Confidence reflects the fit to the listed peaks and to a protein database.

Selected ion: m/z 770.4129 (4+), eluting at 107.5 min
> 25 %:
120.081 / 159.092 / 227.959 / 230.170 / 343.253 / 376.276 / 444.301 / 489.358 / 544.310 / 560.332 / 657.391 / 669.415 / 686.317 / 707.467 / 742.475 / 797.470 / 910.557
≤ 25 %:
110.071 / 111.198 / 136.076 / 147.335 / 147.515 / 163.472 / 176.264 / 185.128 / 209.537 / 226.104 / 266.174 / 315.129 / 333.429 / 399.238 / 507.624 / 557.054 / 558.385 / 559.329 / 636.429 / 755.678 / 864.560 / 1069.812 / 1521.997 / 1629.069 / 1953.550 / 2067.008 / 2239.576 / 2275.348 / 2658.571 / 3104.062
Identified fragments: {"y1 +K(tmt)": 376.28, "y2 +I": 489.36, "y3 +F": 636.43, "y4 +A": 707.47, "b1 +(tmt)-L": 343.25, "b2 +T": 444.30, "b4 +PQ": 669.42, "b5 +Q": 797.47, "b6 +L": 910.56, "DQA internal": 315.13, "Imm-F": 120.08, "tag ion": 230.17}
Proposed peptide: (tmt)-LTPQQLTGEDEFDQAIAEGVAFIK(tmt) (prob. 90%)
Mods: a TMT 6/10/11-plex tag on the N-terminus and a TMT 6/10/11-plex tag on K24 | Elemental formula: C133[13C]8H222N30[15N]2O44 | Monoisotopic mass: 3077.6327 Da | Intensity explained: 38% | Bond coverage: 9 of 23 | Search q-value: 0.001 | Protein match: Thioredoxin domain-containing protein 5 homolog (prtp, Q9VYV3) | Residues: 302-325 | Observed mass: 3077.622 Da | Residues whose order the peaks leave open: P3-Q4, T7-V20

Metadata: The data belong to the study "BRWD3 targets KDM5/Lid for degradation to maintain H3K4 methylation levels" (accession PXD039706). Species of origin: Drosophila melanogaster. Conditions of this sample: material: embryos; time: 18-24 h after egg laying; extract: anti-HA immunoprecipitation; mixed conditions: BRWD3-HA IP and Oregon-R control IP, 3 replicates each. Digestion of the proteins employed trypsin. Spectra from Orbitrap Fusion, fragmentation method HCD.